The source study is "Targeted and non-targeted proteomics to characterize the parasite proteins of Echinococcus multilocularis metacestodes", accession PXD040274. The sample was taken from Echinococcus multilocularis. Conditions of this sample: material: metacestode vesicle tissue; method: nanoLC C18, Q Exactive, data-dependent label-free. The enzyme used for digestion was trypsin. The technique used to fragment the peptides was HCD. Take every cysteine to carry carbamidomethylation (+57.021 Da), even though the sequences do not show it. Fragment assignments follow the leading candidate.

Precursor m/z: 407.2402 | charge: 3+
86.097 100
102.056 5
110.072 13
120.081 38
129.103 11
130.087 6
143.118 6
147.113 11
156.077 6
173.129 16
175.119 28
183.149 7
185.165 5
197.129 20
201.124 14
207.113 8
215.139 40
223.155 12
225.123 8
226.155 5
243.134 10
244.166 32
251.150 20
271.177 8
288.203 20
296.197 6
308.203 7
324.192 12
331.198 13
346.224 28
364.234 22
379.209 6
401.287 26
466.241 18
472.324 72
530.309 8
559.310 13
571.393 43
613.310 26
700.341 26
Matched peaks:
ion	m/z
imm L/I	86.10
imm H	110.07
y1-H2O	129.10
y1-NH3	130.09
y1	147.11
a2	223.16
y2-H2O	226.16
y2	244.17
b2	251.15
y3	331.20
b3-H2O	346.22
b3	364.23
b5-H2O	530.31
y5	559.31
Top candidate: HILPSLDLSPK
Est. probability: 99%
Calculated monoisotopic mass: 1218.6972 Da | Share of listed intensity explained: 38% | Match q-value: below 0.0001 | Protein match: Uridine diphosphate glucose pyrophosphatase NUDT14 (EmuJ_000412700, A0A068Y1H8) | Order taken from the database: H1-I2, P4-L6, D7-L8